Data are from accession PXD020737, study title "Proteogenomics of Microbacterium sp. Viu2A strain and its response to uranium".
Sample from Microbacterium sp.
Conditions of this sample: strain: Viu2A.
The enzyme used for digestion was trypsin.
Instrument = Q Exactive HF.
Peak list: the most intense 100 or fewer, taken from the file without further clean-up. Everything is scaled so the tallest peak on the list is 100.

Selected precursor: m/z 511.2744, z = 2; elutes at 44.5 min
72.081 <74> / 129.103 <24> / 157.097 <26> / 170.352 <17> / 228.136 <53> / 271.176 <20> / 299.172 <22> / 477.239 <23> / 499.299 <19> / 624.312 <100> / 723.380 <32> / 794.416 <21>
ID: VGAAVFTSNR 99%
Modified residues: none; Molecular formula: C44H72N14O14; Theoretical neutral mass: 1020.5352 Da; Mass error: -1.0 ppm; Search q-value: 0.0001; Order taken from the database: V1-G2, T7-R10
Ions assigned: y5 (624.312), Imm-V (72.081), b3 (228.136), y6 (723.380), b2 (157.097), a2 (129.103), y4 (477.239), b4 (299.172), y7 (794.416), a4 (271.176)